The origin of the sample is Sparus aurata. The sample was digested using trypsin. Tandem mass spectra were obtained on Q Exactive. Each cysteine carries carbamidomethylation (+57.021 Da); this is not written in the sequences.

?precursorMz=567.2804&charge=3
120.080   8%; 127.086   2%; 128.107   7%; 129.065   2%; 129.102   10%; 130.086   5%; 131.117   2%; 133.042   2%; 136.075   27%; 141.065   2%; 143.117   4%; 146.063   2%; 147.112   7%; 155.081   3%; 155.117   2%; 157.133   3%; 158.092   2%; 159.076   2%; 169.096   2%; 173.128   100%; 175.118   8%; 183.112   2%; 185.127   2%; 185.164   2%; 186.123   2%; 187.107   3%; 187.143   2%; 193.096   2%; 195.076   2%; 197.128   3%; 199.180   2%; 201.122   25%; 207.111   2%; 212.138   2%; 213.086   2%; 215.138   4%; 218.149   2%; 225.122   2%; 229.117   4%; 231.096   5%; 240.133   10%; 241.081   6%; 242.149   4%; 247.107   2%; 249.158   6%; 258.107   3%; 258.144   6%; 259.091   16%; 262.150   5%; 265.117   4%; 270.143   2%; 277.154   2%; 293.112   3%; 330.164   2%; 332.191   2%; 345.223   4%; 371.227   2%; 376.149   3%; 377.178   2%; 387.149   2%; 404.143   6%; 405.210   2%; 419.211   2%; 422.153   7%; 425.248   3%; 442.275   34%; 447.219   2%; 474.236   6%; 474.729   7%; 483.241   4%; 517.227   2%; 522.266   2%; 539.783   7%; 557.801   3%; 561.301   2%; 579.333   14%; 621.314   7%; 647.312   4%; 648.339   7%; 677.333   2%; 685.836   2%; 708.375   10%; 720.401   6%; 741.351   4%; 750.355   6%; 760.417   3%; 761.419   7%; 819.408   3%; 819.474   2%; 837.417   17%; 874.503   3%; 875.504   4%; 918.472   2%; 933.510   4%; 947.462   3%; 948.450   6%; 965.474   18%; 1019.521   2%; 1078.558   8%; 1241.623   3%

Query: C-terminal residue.
Arginine (R)

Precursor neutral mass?
1698.819 Da, from (m/z − 1.00728) × 3.

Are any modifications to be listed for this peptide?
No, none.

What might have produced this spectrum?
TVEEYLQEEHPGLR (firm, 99%)

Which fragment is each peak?
127.086 = int. PG-28 | 136.075 = Y immonium | 155.081 = int. PG | 158.092 = y1-17 | 173.128 = a2 | 175.118 = y1 | 183.112 = b2-18 | 201.122 = b2 | 229.117 = int. VE | 231.096 = int. EE-28 | 241.081 = int. EE-18 | 242.149 = int. LQ | 249.158 = int. YL-28 | 258.107 = int. QE | 259.091 = int. EE | 265.117 = int. EY-28 | 277.154 = int. YL | 293.112 = int. EY | 330.164 = b3 | 345.223 = y3 | 387.149 = int. QEE | 404.143 = int. EEY-18 | 405.210 = int. YLQ | 419.211 = y7^2 | 422.153 = int. EEY | 425.248 = y4-17 | 442.275 = y4 | 474.236 = y8-18^2 | 474.729 = y8-17^2 | 483.241 = y8^2 | 539.783 = y9^2 | 579.333 = y5 | 621.314 = y10^2 | 685.836 = y11^2 | 708.375 = y6 | 741.351 = y12-18^2 | 750.355 = y12^2 | 819.408 = y7-18 | 837.417 = y7 | 947.462 = y8-18 | 948.450 = y8-17 | 965.474 = y8 | 1078.558 = y9 | 1241.623 = y10

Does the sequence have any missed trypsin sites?
No site was missed.